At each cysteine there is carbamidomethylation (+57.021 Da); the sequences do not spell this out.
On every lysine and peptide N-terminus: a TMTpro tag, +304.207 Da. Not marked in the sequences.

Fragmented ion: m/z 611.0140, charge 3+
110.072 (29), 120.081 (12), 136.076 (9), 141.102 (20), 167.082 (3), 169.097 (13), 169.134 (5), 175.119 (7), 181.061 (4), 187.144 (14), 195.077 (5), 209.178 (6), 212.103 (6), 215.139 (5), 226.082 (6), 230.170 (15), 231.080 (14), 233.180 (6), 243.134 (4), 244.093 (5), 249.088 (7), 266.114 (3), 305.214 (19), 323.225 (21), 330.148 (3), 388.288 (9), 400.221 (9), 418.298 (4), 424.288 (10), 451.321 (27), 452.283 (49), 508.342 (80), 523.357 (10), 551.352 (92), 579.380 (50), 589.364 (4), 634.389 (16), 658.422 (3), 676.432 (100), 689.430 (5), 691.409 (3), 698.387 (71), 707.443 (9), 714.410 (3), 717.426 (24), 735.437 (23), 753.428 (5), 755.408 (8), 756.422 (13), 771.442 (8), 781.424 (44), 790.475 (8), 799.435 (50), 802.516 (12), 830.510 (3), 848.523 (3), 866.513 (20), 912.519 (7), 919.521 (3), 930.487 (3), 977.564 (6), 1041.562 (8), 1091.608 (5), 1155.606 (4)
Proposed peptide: FVM[Oxidation]TIENPAGK
Est. probability: 0.99
PTMs: oxidation on M3
Precursor error: -0.3 ppm
Intensity explained: 74%
Cleavages seen: 10 of 10
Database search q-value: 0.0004
Protein's organism: Homo sapiens
Precursor neutral mass: 1830.020 Da
Peak labels: 676.432 -> y4; 551.352 -> b2; 508.342 -> y2; 698.387 -> b3; 799.435 -> b4; 579.380 -> y3; 452.283 -> b1; 781.424 -> b4-H2O; 451.321 -> y1; 735.437 -> b4-CH4SO; 141.102 -> int. PA-CO; 305.214 -> intact tag; 634.389 -> b3-CH4SO; 187.144 -> int. TI-CO; 169.097 -> int. PA; 120.081 -> imm(F); 424.288 -> a1; 523.357 -> a2; 790.475 -> y5; 1041.562 -> b6; 771.442 -> a4; 912.519 -> b5; 977.564 -> b6-CH4SO; 212.103 -> int. NP; 226.082 -> int. EN-H2O; 1091.608 -> b7-CH4SO; 215.139 -> int. TI; 244.093 -> int. EN; 243.134 -> int. IE; 1155.606 -> b7; 848.523 -> b5-CH4SO; 919.521 -> y6; 658.422 -> y4-H2O

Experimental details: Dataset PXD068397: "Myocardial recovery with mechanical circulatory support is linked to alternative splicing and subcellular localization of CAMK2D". Species of origin: Homo sapiens. The proteins had been digested by trypsin. The instrument used was Q Exactive HF-X. Charge deconvolution was applied to those fragments whose charge was readable.